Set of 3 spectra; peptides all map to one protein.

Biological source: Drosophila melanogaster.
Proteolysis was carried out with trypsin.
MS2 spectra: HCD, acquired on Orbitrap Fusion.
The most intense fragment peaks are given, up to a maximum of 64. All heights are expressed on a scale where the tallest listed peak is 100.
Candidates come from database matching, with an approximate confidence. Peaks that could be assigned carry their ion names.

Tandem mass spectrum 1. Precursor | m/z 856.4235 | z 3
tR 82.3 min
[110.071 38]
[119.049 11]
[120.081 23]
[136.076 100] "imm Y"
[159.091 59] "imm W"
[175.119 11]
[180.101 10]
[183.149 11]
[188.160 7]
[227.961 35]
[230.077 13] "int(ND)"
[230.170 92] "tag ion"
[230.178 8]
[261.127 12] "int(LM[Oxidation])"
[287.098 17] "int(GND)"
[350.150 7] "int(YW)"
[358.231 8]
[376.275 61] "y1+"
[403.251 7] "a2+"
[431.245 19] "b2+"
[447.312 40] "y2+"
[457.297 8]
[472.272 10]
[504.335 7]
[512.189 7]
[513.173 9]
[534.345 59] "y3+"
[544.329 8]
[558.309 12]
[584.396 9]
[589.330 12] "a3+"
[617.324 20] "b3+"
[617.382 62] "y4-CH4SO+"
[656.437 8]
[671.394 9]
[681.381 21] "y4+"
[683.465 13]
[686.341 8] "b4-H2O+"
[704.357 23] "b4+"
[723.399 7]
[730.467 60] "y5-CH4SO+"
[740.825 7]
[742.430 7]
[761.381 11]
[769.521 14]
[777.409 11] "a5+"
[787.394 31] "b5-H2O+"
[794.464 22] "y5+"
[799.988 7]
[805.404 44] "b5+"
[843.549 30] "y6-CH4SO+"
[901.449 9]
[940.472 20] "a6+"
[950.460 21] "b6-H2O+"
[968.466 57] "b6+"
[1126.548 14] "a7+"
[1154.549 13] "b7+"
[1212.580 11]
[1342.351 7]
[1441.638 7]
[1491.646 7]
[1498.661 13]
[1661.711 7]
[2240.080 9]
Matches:
1) [TMT6plex]-NSWSTYWGNDGYILM[Oxidation]SAK[TMT6plex], 0.99

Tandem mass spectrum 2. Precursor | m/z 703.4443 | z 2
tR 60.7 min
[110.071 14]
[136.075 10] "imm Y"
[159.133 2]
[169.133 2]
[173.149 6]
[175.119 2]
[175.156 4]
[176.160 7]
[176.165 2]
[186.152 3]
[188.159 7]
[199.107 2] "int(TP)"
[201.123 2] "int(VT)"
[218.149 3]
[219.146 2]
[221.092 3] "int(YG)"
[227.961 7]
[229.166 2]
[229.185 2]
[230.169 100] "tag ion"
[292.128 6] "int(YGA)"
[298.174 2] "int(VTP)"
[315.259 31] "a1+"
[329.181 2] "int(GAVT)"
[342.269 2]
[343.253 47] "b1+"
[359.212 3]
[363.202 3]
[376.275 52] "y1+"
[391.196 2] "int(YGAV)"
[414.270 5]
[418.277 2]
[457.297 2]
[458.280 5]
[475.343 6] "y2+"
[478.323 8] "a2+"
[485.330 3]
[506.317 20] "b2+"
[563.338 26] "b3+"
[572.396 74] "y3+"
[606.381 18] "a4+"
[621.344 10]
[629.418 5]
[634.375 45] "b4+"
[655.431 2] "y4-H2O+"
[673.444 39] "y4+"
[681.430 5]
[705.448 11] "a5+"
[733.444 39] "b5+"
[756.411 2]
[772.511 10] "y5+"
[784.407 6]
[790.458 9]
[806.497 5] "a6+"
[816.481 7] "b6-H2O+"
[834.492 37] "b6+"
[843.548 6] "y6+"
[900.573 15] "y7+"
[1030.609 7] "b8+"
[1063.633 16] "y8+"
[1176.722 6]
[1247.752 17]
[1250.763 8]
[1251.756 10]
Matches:
1) [TMT6plex]-LYGAVTPVK[TMT6plex], 0.99

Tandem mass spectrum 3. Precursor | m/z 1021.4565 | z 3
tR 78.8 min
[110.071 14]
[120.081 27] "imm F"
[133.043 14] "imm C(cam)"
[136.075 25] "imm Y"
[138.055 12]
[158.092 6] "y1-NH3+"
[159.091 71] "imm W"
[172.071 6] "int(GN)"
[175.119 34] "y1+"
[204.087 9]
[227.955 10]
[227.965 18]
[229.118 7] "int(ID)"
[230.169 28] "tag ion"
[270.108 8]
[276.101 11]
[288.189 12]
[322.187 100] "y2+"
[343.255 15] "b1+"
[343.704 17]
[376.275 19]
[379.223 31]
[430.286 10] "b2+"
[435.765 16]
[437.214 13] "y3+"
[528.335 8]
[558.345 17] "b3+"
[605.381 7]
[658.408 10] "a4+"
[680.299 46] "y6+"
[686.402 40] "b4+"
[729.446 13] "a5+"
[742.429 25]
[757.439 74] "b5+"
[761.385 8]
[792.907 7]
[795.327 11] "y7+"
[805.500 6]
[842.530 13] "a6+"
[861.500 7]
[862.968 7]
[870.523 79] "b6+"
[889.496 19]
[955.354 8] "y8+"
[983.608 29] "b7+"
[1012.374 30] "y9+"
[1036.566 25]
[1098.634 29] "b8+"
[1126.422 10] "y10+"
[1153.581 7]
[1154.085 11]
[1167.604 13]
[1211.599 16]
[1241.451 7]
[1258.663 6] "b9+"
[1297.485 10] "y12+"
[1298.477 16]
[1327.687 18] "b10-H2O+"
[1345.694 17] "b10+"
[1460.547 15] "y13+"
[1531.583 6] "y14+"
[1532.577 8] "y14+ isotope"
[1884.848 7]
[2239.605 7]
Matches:
1) [TMT6plex]-LSQQALIDC[Carbamidomethyl]SWAYGNNGC[Carbamidomethyl]DGGEDFR, 0.99

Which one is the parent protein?
26-29kD-proteinase (CtsK1, Q9V3U6).

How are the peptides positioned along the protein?
LYGAVTPVK (338-346), LSQQALIDCSWAYGNNGCDGGEDFR (378-402), NSWSTYWGNDGYILMSAK (517-534).

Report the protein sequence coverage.
52/549 residues (9%).